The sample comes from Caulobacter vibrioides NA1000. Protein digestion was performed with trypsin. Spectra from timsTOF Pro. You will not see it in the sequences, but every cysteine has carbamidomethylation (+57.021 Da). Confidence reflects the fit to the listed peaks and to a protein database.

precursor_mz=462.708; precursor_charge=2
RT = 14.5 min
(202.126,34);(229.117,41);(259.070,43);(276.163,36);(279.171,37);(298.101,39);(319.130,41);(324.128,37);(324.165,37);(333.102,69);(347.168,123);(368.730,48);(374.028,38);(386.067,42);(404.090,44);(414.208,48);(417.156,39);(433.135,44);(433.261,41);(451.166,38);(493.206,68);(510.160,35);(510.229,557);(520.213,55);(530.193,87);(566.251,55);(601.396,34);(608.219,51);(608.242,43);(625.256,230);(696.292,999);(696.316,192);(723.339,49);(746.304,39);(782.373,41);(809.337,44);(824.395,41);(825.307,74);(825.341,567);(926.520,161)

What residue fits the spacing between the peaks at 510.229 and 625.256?
Subtraction gives 115.027, which matches the residue mass of aspartate (D) (115.027).

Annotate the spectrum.
347.168 → y3 +GDR
510.229 → y4 +Y
625.256 → y5 +D
696.292 → y6 +A
825.341 → y7 +E
229.117 → b2 +VE
493.206 → y4-NH3

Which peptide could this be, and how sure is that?
VEADYGDR [near certain]

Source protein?
MA superfamily peptidase (CCNA_01121, A0A0H3C5N3), residues 342 to 349.

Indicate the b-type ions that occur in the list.
b2.

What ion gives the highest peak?
m/z 696.292 is due to y6, that is, the last 6 residues (ADYGDR), charge 1+.

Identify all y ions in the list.
y3, y4, y5, y6 and y7.